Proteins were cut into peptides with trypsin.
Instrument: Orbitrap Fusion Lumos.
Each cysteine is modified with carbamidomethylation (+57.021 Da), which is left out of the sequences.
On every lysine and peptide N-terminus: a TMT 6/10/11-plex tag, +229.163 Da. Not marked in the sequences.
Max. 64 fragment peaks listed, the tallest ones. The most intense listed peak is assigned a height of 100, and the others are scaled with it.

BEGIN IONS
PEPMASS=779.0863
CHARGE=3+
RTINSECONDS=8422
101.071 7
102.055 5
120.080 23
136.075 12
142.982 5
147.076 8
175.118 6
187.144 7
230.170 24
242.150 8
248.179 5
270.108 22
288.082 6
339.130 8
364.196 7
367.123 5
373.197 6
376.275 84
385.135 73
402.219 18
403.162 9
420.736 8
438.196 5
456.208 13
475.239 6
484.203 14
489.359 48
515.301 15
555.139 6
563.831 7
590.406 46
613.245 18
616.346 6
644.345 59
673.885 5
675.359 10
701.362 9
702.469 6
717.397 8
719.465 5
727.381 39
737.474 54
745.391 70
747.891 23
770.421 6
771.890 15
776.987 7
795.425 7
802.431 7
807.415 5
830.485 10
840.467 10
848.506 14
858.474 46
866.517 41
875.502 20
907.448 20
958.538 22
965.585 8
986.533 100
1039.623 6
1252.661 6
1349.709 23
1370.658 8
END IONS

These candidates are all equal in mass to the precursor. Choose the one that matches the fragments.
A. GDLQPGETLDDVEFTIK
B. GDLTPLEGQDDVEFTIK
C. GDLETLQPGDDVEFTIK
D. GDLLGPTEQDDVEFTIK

Candidate C, GDLETLQPGDDVEFTIK.

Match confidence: 99%
Ions assigned: 986.53 b7, 376.28 y1, 385.14 int PGDD, 745.39 b5, 644.35 b4, 737.47 y4, 489.36 y2, 590.41 y3, 858.47 b6, 866.52 y5, 727.38 b5-H2O, 230.17 whole tag, 1349.71 y10, 120.08 Imm-F, 958.54 a7, 270.11 int PGD, 402.22 b2, 613.25 int PGDDVE, 515.30 b3, 848.51 y5-H2O, 484.20 int PGDDV, 830.49 a6, 840.47 b6-H2O, 675.36 y10^2+, 717.40 a5, 965.59 y6, 242.15 int LQ, 1370.66 b11, 101.07 Imm-Q, 1252.66 y9, 616.35 a4, 288.08 int GDD, 102.06 Imm-E, 719.47 y4-H2O